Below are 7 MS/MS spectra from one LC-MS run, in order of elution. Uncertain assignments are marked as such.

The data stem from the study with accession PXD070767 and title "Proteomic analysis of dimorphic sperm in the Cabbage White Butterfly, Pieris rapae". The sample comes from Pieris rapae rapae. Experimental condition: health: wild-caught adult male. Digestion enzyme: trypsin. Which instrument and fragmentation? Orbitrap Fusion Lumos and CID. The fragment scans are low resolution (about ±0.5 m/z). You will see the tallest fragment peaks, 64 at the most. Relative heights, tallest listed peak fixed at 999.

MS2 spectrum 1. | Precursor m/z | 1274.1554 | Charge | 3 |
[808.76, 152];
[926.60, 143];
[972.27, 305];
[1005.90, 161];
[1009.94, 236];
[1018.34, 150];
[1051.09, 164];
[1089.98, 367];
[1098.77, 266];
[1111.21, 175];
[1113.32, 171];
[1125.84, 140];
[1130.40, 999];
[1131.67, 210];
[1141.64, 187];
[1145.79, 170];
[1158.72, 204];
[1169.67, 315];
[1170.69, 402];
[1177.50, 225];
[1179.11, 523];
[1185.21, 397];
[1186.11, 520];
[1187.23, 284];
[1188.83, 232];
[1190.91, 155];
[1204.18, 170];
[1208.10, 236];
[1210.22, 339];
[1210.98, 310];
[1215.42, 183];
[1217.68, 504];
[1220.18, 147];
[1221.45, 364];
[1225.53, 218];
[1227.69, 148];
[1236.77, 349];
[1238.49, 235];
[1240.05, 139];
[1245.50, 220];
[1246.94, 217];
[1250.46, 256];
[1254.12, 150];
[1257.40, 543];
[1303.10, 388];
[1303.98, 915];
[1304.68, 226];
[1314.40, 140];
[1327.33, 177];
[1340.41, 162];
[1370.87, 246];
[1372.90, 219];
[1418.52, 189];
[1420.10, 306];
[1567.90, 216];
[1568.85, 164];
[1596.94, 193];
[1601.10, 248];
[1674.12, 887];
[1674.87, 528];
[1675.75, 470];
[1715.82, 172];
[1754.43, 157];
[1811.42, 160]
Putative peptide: VVDC(+57.02)PDGEDEVAC(+57.02)DC(+57.02)RPDEFQC(+57.02)QDDGSC(+57.02)IESR via the M+1 peak, probability 0.35; or VVDC(+57.02)PDGEDEVAC(+57.02)DC(+57.02)RPDEFQC(+57.02)Q(+0.98)DDGSC(+57.02)IESR, probability 0.10
Measured neutral mass: 3819.444 Da (M+1 peak)
Explained peaks for the leading candidate:
m/z 972.27: y16^2
m/z 1130.40: y18^2
m/z 1303.10: y21^2
m/z 1567.90: y26^2
m/z 1674.12: y28^2
m/z 1169.67: y29^3
m/z 1811.42: y30^2
m/z 1208.10: y30^3
m/z 1215.42: b11
m/z 1238.49: b21-H2O^2
m/z 1418.52: a13

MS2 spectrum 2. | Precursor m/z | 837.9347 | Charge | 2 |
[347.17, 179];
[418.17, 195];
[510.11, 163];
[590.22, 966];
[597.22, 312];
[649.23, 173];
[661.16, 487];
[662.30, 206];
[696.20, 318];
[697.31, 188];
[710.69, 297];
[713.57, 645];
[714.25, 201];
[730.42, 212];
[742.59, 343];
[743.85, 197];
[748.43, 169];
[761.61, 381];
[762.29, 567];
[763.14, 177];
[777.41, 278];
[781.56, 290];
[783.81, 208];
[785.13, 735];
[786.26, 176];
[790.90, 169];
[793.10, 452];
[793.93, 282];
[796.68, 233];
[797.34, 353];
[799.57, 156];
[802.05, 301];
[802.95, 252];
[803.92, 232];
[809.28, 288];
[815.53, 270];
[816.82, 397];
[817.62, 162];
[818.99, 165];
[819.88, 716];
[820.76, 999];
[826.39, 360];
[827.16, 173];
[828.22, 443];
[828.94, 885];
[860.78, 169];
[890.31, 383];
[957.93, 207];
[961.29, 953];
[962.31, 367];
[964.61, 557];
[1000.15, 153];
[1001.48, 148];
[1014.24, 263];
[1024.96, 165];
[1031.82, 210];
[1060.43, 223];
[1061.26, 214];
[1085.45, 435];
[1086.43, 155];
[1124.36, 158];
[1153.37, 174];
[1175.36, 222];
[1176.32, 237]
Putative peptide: VSVTLDVAQTAGN(+0.98)ATAR, probability 0.95
Modifications: deamidation on N13; Calculated monoisotopic mass: 1673.8584 Da; Error: -2.1 ppm; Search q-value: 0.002; Measured neutral mass: 1673.855 Da; Order not shown by the fragments: V1-L5, G12-N13, T15-R17
Explained peaks:
m/z 347.17: y3
m/z 418.17: y4
m/z 590.22: y6
m/z 661.16: y7
m/z 762.29: y8
m/z 890.31: y9
m/z 961.29: y10
m/z 1060.43: y11
m/z 1175.36: y12
m/z 714.25: b7
m/z 1085.45: b11
m/z 597.22: b6-H2O
m/z 696.20: b7-H2O
m/z 828.94: precursor-H2O^2
m/z 662.30: y7 13C
m/z 697.31: b7-H2O 13C
m/z 763.14: y8 13C
m/z 962.31: y10 13C
m/z 1086.43: b11 13C

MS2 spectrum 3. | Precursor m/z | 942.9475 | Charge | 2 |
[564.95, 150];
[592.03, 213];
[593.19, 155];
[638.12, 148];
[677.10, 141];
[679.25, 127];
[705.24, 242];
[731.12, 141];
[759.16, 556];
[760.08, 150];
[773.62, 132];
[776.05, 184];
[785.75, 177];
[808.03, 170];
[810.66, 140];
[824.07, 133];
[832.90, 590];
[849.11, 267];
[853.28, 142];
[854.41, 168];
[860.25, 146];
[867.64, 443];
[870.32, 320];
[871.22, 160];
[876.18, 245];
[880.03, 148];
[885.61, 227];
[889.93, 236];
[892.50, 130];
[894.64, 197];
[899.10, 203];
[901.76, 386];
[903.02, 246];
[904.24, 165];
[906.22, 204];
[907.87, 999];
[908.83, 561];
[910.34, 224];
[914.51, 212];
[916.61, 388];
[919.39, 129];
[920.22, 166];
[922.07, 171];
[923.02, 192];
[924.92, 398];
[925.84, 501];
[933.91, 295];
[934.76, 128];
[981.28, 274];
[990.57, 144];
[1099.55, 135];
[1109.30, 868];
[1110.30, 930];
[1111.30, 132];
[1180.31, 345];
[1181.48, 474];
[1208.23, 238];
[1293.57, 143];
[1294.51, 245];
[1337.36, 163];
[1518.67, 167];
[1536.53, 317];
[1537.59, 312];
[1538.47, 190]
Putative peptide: (+57.02)-YQGWLAGANTQFDTQK, probability 0.55
Measured neutral mass: 1883.880 Da
Explained peaks:
m/z 638.12: y5
m/z 981.28: y8
m/z 1109.30: y10
m/z 1180.31: y11
m/z 1293.57: y12
m/z 1536.53: y14
m/z 832.90: y15^2
m/z 592.03: b4
m/z 705.24: b5
m/z 776.05: b6
m/z 759.16: b6-NH3
m/z 677.10: a5
m/z 933.91: precursor-H2O^2
m/z 760.08: b6-NH3 13C
m/z 1537.59: y14 13C

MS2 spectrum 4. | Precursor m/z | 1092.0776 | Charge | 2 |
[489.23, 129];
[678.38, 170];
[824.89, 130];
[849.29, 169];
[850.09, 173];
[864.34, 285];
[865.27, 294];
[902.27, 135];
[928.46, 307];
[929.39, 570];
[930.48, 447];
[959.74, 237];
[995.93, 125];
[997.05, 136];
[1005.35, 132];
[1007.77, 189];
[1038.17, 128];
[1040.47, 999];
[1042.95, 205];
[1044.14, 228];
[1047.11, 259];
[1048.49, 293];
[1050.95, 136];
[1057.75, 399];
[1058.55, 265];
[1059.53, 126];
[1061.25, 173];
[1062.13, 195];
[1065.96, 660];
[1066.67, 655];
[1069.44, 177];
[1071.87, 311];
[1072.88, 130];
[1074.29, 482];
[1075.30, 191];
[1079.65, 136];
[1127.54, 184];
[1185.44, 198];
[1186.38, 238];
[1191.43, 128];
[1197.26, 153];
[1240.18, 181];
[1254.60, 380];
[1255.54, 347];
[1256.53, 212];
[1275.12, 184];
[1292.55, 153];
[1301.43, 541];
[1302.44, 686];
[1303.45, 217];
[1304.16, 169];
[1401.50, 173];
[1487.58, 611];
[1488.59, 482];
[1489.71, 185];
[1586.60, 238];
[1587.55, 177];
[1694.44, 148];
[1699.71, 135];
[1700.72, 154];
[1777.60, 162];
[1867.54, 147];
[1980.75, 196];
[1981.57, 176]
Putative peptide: SSPLVIVSVDEQPQ(+0.98)DVTALGK, probability 0.90
Modifications: deamidation on Q14; Calculated monoisotopic mass: 2182.1369 Da; Error: +1.7 ppm; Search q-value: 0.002; Measured neutral mass: 2182.141 Da; Order not shown by the fragments: S2-V5, S8-V9, P13-V16, T17-K21
Explained peaks:
m/z 489.23: y5
m/z 929.39: y9
m/z 1057.75: y10
m/z 1186.38: y11
m/z 1301.43: y12
m/z 1487.58: y14
m/z 1586.60: y15
m/z 1699.71: y16
m/z 1048.49: y20^2
m/z 1254.60: b12
m/z 678.38: b7-H2O
m/z 864.34: b9-H2O
m/z 1255.54: b12 13C
m/z 1488.59: y14 13C
m/z 1587.55: y15 13C
m/z 1700.72: y16 13C

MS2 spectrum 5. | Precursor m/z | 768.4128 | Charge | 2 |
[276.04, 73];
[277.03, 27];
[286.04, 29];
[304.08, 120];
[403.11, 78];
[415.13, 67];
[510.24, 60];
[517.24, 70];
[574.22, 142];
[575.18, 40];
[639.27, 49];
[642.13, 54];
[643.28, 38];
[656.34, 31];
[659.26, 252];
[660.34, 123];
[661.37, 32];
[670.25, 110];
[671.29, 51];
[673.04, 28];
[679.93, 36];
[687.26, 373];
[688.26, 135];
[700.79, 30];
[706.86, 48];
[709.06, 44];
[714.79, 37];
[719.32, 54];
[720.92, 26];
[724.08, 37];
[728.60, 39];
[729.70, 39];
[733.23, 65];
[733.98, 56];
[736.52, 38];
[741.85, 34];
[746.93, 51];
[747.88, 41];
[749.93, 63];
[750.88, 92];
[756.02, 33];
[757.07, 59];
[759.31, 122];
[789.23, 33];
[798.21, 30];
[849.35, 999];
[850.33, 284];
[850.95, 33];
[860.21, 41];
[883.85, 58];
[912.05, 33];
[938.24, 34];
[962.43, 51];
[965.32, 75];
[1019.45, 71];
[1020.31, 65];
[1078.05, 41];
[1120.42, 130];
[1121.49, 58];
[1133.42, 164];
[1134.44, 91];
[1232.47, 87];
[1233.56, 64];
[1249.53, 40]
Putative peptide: (+57.02)-VFVNGIPLETSFR, probability 0.75
Measured neutral mass: 1534.811 Da
Explained peaks:
m/z 639.27: y5
m/z 849.35: y7
m/z 962.43: y8
m/z 1019.45: y9
m/z 1133.42: y10
m/z 1232.47: y11
m/z 304.08: b2
m/z 403.11: b3
m/z 517.24: b4
m/z 574.22: b5
m/z 687.26: b6
m/z 286.04: b2-H2O
m/z 670.25: b6-NH3
m/z 276.04: a2
m/z 659.26: a6
m/z 759.31: precursor-H2O^2
m/z 575.18: b5 13C
m/z 671.29: b6-NH3 13C
m/z 688.26: b6 13C
m/z 850.33: y7 13C
m/z 1134.44: y10 13C
m/z 1233.56: y11 13C

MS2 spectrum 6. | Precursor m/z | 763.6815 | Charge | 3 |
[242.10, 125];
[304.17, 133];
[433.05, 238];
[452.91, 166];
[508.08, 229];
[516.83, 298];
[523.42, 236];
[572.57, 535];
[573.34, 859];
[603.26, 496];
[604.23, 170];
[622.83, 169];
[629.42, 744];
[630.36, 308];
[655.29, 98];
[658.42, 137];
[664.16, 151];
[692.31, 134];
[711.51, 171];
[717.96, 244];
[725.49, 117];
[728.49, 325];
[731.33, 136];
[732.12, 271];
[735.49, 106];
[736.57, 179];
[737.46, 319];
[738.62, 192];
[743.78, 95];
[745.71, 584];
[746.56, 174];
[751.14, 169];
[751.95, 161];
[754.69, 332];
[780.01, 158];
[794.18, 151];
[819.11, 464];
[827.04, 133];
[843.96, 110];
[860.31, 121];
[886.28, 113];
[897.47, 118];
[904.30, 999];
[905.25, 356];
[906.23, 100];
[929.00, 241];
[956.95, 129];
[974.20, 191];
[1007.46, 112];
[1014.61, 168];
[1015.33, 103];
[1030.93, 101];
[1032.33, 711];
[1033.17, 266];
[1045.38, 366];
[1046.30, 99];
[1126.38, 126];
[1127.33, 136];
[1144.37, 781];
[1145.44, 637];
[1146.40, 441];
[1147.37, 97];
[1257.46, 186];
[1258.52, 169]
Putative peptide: TQDFGDYFAVIQN(+0.98)GEGLEER, probability 0.98
Modifications: deamidation on N13; Calculated monoisotopic mass: 2288.0233 Da; Error: -0.3 ppm; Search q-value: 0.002; Measured neutral mass: 2288.023 Da; Order not shown by the fragments: T1-Q2, D3-D6, Y7-F8, N13-E15, G16-L17, E19-R20
Explained peaks:
m/z 304.17: y2
m/z 433.05: y3
m/z 603.26: y5
m/z 904.30: y8
m/z 1032.33: y9
m/z 516.83: y9^2
m/z 573.34: y10^2
m/z 622.83: y11^2
m/z 658.42: y12^2
m/z 1030.93: y18^2
m/z 664.16: b6
m/z 974.20: b8
m/z 1045.38: b9
m/z 1144.37: b10
m/z 572.57: b10^2
m/z 1257.46: b11
m/z 629.42: b11^2
m/z 843.96: b15^2
m/z 929.00: b17^2
m/z 886.28: y8-H2O
m/z 1015.33: y9-NH3
m/z 1126.38: b10-H2O
m/z 732.12: y6 or y13^2
m/z 604.23: y5 13C
m/z 905.25: y8 13C
m/z 1033.17: y9 13C
m/z 1046.30: b9 13C
m/z 1258.52: b11 13C

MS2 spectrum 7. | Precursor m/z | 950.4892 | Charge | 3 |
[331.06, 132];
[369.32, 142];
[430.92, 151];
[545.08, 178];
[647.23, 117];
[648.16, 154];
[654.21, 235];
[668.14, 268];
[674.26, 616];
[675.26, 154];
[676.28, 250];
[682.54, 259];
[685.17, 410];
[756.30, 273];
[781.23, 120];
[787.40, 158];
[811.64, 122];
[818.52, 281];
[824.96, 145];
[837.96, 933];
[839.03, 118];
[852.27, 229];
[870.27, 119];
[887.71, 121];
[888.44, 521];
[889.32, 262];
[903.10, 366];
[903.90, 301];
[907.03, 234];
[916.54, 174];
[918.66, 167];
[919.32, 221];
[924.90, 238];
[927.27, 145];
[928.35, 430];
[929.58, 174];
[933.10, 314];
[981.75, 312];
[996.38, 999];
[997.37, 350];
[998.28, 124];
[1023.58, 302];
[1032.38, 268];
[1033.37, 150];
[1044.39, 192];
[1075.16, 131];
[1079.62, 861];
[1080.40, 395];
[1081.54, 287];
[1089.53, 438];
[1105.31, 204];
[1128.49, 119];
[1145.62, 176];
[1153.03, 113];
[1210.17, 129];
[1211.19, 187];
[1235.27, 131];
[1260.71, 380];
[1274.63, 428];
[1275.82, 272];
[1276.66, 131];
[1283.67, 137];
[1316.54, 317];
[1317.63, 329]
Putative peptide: (+57.02)-ILAGELDNIPEAAFYMVGTIEDVIAK, probability 0.30
Measured neutral mass: 2848.446 Da
Explained peaks:
m/z 331.06: y3
m/z 545.08: y5
m/z 674.26: y6
m/z 787.40: y7
m/z 888.44: y8
m/z 1044.39: y10
m/z 1283.67: y24^2
m/z 654.21: b6
m/z 996.38: b9
m/z 756.30: b14^2
m/z 837.96: b15^2
m/z 981.75: b18^2
m/z 1153.03: b21^2
m/z 1316.54: b24^2
m/z 1079.62: b20-H2O^2
m/z 675.26: y6 13C
m/z 889.32: y8 13C
m/z 997.37: b9 13C